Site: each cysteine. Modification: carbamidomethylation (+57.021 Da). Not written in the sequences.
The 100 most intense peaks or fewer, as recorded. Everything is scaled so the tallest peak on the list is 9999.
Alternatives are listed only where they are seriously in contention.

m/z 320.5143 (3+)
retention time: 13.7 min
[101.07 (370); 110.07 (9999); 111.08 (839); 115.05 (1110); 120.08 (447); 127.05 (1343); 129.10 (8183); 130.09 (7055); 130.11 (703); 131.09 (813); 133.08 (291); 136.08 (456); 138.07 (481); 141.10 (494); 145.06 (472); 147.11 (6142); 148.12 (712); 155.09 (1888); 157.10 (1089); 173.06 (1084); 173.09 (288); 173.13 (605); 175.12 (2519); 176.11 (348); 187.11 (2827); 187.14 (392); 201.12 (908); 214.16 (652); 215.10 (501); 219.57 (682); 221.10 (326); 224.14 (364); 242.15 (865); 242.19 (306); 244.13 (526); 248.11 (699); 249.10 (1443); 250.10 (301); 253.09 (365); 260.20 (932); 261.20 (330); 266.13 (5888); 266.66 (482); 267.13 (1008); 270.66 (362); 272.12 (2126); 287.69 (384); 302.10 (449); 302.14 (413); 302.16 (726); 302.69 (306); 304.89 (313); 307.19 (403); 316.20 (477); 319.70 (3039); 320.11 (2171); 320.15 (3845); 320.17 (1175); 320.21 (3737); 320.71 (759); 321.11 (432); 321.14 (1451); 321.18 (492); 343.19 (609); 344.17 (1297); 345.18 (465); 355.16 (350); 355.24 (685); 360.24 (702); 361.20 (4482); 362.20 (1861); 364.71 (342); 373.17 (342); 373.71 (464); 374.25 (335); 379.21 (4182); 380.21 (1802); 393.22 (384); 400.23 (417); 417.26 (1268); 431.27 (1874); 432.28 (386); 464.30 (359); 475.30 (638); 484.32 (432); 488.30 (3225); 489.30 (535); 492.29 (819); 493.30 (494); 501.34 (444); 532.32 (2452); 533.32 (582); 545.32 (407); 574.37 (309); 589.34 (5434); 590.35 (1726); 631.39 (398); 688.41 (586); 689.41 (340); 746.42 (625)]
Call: VGDVTAK(gg)R (almost certain, 99%)
Mods: a diglycine remnant of ubiquitin on K7
Elemental formula: C39H70N14O14
Calculated monoisotopic mass: 958.5196 Da
Error: +1.5 ppm
Bond coverage: 6 of 7
Protein match: Ectoderm-neural cortex protein 1 (ENC1, O14682)
Position in protein: 521-528
Observed mass: 958.521 Da
Order not fixed by the main ion series: V1-G2
Peak identities: a2 at 129.10; y4 at 589.34; y3 at 488.30; y1 at 175.12; b3 at 272.12; y4+i at 590.35; y2 at 417.26; b2 at 157.10; a2+i at 130.11; y5 at 688.41; y3+i at 489.30; a3 at 244.13; y2-NH3 at 400.23; GDVT internal at 373.17

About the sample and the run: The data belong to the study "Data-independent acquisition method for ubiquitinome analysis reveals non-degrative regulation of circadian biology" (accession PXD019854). The sample was taken from Homo sapiens. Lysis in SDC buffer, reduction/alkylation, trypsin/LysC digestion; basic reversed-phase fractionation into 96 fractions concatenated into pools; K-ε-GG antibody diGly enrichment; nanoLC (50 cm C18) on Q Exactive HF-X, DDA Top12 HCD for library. The digest was prepared with trypsin. Tandem mass spectra were obtained by HCD.